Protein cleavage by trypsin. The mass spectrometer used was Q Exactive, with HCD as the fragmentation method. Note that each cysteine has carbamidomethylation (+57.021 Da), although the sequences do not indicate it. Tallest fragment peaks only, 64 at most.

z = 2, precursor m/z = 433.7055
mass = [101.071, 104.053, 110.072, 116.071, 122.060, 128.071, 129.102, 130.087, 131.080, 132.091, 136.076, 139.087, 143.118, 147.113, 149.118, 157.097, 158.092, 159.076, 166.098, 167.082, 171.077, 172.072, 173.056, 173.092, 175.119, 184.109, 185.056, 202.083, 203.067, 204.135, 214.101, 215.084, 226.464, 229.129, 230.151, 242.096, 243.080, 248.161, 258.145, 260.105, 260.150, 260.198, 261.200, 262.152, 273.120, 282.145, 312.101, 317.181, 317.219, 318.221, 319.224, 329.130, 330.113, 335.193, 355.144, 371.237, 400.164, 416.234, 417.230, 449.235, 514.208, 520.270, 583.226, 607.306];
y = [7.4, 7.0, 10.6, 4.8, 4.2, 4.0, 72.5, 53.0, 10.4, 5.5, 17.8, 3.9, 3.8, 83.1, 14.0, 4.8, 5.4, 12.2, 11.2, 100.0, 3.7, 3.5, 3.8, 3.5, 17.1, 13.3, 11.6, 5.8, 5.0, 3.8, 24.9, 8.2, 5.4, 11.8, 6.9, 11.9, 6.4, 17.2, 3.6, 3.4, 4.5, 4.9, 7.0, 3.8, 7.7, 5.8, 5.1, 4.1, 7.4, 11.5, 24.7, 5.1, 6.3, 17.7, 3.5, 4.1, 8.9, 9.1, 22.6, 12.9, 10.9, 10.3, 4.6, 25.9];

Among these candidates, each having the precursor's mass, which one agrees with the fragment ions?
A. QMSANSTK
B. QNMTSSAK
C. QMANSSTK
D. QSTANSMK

Chosen: A (QMSANSTK). The matched b and y ions number 7 for A, 1 for B, 5 for C and 1 for D.

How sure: almost certain
Ion assignments: 147.11 = y1, 129.10 = y1-18, 130.09 = y1-17, 607.31 = y6, 335.19 = y3, 248.16 = y2, 449.24 = y4, 242.10 = b2-18, 514.21 = b5-18, 520.27 = y5, 400.16 = b4-18, 273.12 = internal-SAN, 101.07 = a1, 104.05 = imm(M), 230.15 = y2-18, 243.08 = b2-17, 330.11 = b3-17, 329.13 = b3-18, 317.18 = y3-18, 260.11 = b2